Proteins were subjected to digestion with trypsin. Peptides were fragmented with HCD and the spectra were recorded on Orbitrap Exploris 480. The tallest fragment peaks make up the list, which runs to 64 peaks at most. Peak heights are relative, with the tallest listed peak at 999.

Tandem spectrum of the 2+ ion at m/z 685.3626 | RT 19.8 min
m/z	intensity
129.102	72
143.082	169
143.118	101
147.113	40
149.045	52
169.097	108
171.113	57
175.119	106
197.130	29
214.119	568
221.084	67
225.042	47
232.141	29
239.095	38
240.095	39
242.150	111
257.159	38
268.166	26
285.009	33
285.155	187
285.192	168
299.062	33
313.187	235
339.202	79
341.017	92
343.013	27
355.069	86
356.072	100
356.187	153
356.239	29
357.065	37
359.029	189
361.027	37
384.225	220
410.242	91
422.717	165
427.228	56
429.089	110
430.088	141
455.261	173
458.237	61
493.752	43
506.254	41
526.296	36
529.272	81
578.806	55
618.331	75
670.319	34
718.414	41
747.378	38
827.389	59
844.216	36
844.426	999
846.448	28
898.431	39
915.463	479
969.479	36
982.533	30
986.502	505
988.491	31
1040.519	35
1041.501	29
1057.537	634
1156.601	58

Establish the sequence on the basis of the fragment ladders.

With m/z 685.3626 and charge 2+, the precursor has a neutral mass of 1368.711 Da.

Starting from water plus a proton (19.018), the y series reads from the C-terminus:
y1 175.119: +156.101 = R
y? 618.331: +443.212 = residues left unassigned
y? 747.378: +129.047 = E
y? 844.426: +97.048 = P
y? 915.463: +71.037 = A
y? 986.502: +71.039 = A
y? 1057.537: +71.035 = A
y? 1156.601: +99.064 = V
From: last y ion; to: whole peptide (MH+); difference: 213.12 = possibly G + R, or N + V (order not shown)

Start at 1.007 (a proton) and follow the b series from the N-terminus:
b2 143.082: +142.075 = tentatively A + A
b3 214.119: +71.037 = A
b4 313.187: +99.068 = V
b5 384.225: +71.038 = A
b6 455.261: +71.036 = A
b7 526.296: +71.035 = A

So far the sequence reads <142.075>AVAAAPE<443.212>R, with masses in place of the unread parts.

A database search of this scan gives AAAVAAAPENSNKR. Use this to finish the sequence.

- AA: calculated 142.074, observed 142.075
- NSNK: calculated 443.213, observed 443.212
Total: 1368.711 Da calculated, 1368.711 Da from the precursor.

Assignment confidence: firm, 99%
Peak assignments: {"143.082": "b2", "143.118": "int AV-28", "169.097": "int AP", "171.113": "int AV", "175.119": "y1", "214.119": "b3", "242.150": "int AAV", "285.192": "a4", "313.187": "b4", "384.225": "b5", "422.717": "y7(2+)", "455.261": "b6", "458.237": "y8(2+)", "493.752": "y9(2+)", "526.296": "b7", "529.272": "y10(2+)", "578.806": "y11(2+)", "618.331": "y5", "670.319": "int PENSNK", "747.378": "y6", "844.426": "y7", "898.431": "y8-17", "915.463": "y8", "969.479": "y9-17", "986.502": "y9", "1040.519": "y10-17", "1057.537": "y10", "1156.601": "y11"}